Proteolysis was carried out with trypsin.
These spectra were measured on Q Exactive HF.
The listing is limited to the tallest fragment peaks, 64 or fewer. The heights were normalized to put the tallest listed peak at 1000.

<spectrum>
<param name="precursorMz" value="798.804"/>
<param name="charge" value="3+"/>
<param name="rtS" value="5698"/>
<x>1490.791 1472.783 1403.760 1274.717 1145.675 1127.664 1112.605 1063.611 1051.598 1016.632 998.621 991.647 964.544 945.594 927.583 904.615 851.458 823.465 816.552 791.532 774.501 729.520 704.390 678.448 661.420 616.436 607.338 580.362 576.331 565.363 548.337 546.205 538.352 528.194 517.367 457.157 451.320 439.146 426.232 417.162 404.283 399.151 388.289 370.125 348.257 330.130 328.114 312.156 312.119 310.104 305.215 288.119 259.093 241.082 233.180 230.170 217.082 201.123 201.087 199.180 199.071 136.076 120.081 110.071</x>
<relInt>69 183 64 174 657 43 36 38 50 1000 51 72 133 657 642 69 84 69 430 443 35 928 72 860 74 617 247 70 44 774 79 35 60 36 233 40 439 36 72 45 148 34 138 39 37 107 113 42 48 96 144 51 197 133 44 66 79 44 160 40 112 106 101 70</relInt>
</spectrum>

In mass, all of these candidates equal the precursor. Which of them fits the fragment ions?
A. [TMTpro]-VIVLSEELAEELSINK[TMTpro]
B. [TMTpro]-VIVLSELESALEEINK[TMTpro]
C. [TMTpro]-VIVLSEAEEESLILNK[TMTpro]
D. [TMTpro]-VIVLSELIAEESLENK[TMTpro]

The answer is C, [TMTpro]-VIVLSEAEEESLILNK[TMTpro]. How many b and y ions match? 9 for A, 9 for B, 17 for C and 8 for D.

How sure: 99%
Annotation: 1016.632 b7 | 729.520 b4 | 678.448 y3 | 565.363 y2 | 945.594 b6 | 1145.675 b8 | 927.583 b6-H2O | 616.436 b3 | 791.532 y4 | 451.320 y1 | 816.552 b5 | 517.367 b2 | 259.093 EE internal | 1472.783 b11-H2O | 1274.717 b9 | 201.087 EA internal | 404.283 b1 | 305.215 cleaved tag | 241.082 EE-H2O internal | 199.071 SE-H2O internal | 330.130 EAE internal | 217.082 SE internal | 548.337 y2-NH3 | 661.420 y3-NH3 | 991.647 y6 | 904.615 y5 | 1490.791 b11 | 1403.760 b10 | 998.621 b7-H2O | 288.119 SEA internal | 312.119 EAE-H2O internal | 417.162 SEAE internal | 201.123 LS internal | 1127.664 b8-H2O | 774.501 y4-NH3